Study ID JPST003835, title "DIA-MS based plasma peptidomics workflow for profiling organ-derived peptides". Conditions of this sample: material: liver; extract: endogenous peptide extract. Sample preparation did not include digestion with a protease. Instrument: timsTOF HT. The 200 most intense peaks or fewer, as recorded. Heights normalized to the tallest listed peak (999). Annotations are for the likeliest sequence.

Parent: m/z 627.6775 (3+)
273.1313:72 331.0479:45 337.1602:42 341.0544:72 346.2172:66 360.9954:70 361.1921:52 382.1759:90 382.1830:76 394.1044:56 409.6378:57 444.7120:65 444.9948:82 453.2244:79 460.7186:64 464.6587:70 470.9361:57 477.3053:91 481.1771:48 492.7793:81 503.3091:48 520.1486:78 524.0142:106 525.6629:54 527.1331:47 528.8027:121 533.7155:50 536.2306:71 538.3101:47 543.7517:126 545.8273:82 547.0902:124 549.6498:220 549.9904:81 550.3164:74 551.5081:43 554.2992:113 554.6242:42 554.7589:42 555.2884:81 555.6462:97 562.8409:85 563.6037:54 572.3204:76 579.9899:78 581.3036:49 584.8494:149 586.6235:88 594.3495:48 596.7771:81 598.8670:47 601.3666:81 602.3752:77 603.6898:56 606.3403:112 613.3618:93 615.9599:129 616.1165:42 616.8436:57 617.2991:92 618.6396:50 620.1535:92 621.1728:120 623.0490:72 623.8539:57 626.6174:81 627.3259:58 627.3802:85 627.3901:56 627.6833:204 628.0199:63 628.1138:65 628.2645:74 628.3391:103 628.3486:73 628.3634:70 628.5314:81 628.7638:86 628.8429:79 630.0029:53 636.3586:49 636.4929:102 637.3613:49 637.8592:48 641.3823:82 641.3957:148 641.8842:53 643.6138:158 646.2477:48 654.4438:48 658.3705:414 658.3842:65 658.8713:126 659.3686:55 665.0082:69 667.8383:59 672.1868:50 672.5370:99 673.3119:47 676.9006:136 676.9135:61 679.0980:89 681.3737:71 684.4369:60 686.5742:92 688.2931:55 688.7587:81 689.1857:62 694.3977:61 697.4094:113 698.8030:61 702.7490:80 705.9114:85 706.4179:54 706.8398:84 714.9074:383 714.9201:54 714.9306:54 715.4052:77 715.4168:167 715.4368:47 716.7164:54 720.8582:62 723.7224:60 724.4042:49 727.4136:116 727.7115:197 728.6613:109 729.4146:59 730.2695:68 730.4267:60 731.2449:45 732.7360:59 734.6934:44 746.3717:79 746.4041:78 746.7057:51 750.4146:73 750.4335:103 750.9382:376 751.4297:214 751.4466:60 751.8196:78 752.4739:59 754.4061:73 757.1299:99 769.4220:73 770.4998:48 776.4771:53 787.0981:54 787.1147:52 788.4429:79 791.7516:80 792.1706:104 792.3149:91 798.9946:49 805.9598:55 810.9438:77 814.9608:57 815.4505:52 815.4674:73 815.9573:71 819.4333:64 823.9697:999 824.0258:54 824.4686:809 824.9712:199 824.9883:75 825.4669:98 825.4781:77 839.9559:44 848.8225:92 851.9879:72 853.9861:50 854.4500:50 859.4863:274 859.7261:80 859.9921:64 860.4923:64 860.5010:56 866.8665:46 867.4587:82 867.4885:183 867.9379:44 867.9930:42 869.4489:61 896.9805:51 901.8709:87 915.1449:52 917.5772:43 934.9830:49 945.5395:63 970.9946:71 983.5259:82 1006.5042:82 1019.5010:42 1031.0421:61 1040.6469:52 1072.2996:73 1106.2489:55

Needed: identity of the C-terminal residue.
Glutamate, symbol E.

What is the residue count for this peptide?
Peptide length = 17 residues.

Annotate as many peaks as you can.
y6 746.4041 | y8 945.5395 | y10 2+ 594.3495 | y12 2+ 658.3705 | y13 2+ 714.9074 | y14 2+ 750.4335 | y15 2+ 823.9697 | y15 3+ 549.6498 | y16 2+ 859.4863 | b3 382.1759 | b14 2+ 754.4061 | b15 2+ 810.9438 | b16 2+ 867.4885 | y9-NH3 2+ 528.8027 | y13-H2O 2+ 705.9114 | y15-H2O 2+ 814.9608 | y15-NH3 2+ 815.4505 | b12-H2O 2+ 637.3613 | b13-NH3 2+ 681.3737 | prec 3+ 627.6833 | prec 3+ isotope 628.0199 | b12-H2O 2+ isotope 637.8592 | y12 2+ isotope 658.8713 | y12 2+ 2nd isotope 659.3686 | y13-H2O 2+ isotope 706.4179 | y13 2+ isotope 715.4052 | y15-H2O 2+ isotope 815.4674 | y15-NH3 2+ isotope 815.9573 | y15 2+ isotope 824.4686 | y15 2+ 2nd isotope 824.9712 | y15 2+ 3rd isotope 825.4669 | y15 2+ 3rd isotope 825.4781 | y16 2+ isotope 859.9921 | y16 2+ 2nd isotope 860.4923 | y16 2+ 2nd isotope 860.5010 | b16 2+ isotope 867.9930

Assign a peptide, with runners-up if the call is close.
#1 YAFALAGNKAKRSELLE (prob. 0.99)